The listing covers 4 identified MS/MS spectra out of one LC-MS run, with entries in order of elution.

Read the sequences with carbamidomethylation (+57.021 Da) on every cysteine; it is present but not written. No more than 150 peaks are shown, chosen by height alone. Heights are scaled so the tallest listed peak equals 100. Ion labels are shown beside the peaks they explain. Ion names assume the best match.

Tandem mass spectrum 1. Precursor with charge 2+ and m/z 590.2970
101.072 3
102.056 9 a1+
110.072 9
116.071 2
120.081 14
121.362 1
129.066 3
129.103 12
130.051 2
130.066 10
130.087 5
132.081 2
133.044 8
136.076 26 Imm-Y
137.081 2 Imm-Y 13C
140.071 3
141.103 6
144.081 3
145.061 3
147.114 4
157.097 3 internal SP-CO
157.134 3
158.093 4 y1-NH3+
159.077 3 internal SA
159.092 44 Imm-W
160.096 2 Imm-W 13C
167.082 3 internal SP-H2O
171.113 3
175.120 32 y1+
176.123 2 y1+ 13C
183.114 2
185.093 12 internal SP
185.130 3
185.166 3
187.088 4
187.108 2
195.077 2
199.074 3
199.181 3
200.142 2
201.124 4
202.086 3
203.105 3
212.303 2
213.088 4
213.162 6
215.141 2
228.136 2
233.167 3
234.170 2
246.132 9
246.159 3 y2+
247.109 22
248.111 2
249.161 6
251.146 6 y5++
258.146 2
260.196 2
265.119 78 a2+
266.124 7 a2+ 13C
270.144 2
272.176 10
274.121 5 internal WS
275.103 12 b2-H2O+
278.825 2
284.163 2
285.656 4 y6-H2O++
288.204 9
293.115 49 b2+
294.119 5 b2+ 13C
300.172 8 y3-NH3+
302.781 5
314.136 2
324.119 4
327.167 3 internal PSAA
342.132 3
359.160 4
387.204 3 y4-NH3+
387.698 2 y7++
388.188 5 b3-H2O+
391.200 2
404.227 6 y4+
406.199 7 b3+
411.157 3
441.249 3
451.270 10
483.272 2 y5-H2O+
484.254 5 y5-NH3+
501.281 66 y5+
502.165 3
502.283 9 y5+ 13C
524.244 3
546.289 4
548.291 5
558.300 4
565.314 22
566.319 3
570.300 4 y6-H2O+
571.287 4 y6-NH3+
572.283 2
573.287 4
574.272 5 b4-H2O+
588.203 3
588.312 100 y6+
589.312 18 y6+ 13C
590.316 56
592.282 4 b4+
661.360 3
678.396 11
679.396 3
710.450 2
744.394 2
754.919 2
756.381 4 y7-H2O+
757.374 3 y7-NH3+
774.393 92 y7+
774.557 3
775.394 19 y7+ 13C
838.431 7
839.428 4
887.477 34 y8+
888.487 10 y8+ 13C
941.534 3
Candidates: {"EYLWSPSAAR": "99%"}
Backbone bonds with an ion: 7 of 9

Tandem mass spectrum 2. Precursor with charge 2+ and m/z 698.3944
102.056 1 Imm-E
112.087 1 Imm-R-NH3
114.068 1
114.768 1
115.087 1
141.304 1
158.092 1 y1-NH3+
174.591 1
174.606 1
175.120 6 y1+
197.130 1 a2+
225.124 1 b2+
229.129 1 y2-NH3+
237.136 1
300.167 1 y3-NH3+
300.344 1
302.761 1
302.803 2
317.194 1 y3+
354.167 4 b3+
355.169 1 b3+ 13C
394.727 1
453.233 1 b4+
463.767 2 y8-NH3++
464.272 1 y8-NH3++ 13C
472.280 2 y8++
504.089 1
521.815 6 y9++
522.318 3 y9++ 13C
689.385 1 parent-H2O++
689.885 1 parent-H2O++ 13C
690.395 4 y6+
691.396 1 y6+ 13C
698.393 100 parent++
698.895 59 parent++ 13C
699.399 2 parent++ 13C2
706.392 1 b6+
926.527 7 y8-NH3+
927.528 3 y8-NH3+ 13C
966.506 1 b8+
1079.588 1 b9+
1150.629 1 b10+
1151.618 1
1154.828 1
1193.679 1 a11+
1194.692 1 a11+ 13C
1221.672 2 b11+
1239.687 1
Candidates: {"[-17.0265]-QLEVPRPYIAAR": "99%"}
Backbone bonds with an ion: 8 of 11

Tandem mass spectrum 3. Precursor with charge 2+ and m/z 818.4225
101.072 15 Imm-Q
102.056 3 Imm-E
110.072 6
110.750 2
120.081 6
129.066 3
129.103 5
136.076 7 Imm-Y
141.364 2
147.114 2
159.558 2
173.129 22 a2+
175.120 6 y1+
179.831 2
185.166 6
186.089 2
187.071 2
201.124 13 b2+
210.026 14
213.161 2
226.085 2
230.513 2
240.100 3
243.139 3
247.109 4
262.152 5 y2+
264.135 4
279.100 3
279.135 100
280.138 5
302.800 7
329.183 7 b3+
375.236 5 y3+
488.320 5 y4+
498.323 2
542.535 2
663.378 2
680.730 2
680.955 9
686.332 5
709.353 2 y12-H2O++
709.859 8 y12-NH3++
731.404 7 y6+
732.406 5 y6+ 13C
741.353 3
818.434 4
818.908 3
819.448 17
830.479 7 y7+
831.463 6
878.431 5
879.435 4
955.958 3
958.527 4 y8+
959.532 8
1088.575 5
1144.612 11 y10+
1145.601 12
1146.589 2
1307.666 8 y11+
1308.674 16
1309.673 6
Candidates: {"SLQYGEQVNEILSR": "99%"}
Backbone bonds with an ion: 10 of 13; Protein match: DnaJ heat shock protein family (Hsp40) member C13 (Dnajc13, A0A8I6AFJ7)

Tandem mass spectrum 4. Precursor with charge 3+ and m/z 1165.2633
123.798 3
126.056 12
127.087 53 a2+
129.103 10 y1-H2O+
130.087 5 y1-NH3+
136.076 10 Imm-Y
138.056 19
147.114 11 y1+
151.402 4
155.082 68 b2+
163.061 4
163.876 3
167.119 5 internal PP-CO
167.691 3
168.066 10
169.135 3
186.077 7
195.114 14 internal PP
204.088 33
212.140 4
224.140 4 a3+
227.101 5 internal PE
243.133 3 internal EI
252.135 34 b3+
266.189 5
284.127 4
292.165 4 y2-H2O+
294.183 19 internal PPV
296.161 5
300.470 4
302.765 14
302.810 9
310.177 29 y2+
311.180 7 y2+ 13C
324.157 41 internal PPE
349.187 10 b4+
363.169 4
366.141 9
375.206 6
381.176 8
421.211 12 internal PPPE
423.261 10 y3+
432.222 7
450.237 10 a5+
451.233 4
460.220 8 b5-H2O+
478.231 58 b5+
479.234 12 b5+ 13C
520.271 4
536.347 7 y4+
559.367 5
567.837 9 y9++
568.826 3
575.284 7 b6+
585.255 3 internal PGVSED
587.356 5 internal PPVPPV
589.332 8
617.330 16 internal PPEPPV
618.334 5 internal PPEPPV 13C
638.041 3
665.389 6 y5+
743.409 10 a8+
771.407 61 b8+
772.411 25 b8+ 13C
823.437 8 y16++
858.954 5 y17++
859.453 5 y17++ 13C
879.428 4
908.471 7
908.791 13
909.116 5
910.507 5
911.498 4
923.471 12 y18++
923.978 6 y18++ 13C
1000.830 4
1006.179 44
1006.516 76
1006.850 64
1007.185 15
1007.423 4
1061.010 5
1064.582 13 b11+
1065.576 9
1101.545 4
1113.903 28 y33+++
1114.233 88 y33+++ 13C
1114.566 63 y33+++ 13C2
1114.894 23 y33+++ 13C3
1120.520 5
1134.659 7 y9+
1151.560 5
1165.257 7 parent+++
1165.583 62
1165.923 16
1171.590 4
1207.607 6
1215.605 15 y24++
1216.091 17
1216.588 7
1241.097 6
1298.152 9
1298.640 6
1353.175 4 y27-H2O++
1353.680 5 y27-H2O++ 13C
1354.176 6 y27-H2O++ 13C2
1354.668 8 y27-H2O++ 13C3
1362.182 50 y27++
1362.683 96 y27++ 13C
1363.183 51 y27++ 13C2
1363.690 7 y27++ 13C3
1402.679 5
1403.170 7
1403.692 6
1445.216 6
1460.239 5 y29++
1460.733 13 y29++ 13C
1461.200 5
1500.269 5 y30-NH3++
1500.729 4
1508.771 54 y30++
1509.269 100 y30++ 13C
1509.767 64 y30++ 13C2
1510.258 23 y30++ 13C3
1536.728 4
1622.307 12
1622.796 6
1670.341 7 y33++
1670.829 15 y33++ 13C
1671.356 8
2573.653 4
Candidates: {"GPPPEPPVPPVPGVSEDEAGGPGGADRAEIELLYK": "90%"}
Backbone bonds with an ion: 16 of 34; Protein match: Adhesion G protein-coupled receptor L1 (Adgrl1, O88917)

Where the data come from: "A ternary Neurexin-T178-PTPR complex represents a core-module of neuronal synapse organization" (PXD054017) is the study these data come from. Species listed for the study: Mus musculus and Rattus norvegicus. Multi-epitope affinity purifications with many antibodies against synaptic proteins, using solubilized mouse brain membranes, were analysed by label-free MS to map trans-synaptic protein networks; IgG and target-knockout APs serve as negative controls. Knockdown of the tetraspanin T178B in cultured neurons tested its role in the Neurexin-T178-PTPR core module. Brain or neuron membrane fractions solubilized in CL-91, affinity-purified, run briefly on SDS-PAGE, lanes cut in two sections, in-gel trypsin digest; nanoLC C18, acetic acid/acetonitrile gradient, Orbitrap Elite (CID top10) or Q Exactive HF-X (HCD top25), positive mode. Cleavage enzyme: trypsin. The data were collected using HCD fragmentation.